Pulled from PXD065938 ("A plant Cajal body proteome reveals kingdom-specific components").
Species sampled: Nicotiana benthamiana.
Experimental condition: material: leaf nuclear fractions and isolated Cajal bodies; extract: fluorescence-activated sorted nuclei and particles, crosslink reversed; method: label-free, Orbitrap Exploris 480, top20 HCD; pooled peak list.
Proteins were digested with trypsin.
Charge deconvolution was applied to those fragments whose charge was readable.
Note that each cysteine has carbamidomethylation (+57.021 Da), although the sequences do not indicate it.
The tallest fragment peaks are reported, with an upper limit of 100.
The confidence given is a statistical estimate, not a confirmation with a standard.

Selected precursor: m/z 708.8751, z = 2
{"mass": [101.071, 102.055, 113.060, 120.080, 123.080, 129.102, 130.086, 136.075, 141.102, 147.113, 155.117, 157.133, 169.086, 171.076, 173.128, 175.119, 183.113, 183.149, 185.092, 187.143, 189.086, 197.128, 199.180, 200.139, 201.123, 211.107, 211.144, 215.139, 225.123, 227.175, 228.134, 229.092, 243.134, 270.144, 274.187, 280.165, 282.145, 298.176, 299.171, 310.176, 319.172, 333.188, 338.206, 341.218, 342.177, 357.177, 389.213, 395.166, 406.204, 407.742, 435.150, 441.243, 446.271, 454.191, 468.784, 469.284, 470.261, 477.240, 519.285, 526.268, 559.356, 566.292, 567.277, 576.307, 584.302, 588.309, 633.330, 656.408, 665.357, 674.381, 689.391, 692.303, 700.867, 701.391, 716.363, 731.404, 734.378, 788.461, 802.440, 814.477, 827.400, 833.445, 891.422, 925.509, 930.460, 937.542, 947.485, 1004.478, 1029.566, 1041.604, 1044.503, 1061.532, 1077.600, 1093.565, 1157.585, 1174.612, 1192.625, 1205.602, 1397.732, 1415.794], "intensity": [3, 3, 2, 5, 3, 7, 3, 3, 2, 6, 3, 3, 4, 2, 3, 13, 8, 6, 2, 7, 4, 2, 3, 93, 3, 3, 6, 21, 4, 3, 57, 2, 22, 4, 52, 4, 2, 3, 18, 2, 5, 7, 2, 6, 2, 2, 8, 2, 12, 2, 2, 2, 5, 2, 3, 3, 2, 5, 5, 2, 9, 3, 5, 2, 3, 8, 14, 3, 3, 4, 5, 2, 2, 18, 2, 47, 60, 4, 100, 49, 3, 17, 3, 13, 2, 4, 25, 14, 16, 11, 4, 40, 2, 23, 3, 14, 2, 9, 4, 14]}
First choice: ELLNNVTNLSGSR - 0.99
Chemical formula: C58H101N19O22
Calculated mass: 1415.7369 Da
Intensity explained: 28%
Cleavages seen: 10 of 12
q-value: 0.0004
Neutral mass: 1415.736 Da
Order not shown by the fragments: E1-L2, G11-S12
Peak assignments: 734.378 = y7 | 1061.532 = y10 | 947.485 = y9 | 243.134 = b2 | 215.139 = a2 | 833.445 = y8 | 1174.612 = y11 | 633.330 = y6 | 175.119 = y1 | 406.204 = y4 | 341.218 = int. LLN | 319.172 = y3 | 519.285 = y5 | 567.277 = b5-NH3 | 1044.503 = y10-NH3 | 225.123 = b2-H2O | 1157.585 = y11-NH3 | 566.292 = b5-H2O | 584.302 = b5 | 665.357 = b6-H2O | 102.055 = a1 | 342.177 = int. LNN | 338.206 = b3-H2O | 470.261 = b4 | 716.363 = y7-H2O | 930.460 = y9-NH3 | 441.243 = int. LNNV